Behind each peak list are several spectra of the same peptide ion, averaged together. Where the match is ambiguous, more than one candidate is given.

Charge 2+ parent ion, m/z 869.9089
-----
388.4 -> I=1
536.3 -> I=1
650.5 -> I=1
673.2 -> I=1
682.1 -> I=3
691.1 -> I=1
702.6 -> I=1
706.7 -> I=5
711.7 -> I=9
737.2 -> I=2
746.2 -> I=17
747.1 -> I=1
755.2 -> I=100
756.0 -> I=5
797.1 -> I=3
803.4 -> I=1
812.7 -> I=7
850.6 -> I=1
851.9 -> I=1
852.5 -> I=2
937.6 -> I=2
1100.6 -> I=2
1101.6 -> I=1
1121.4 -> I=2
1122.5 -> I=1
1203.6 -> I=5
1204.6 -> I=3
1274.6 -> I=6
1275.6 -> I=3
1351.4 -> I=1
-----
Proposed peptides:
1) DDPHACYSTVFDKLK [0.99]
Calculated mass: 1737.8032 Da | Explained intensity: 80% | Protein's organism: Bos taurus
Fragment matches: 755.2 (y13++) | 746.2 (y13-H2O++) | 812.7 (y14++) | 1274.6 (y11) | 706.7 (y12++) | 1203.6 (y10) | 1275.6 (y11 M+1) | 797.1 (b14++) | 1204.6 (y10 M+1) | 1100.6 (y9) | 388.4 (y3) | 650.5 (y5) | 1101.6 (y9 M+1)

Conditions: The sample was prepared from Bos taurus. Method used for fragmentation: CID. Fragment tolerance: 0.5 m/z.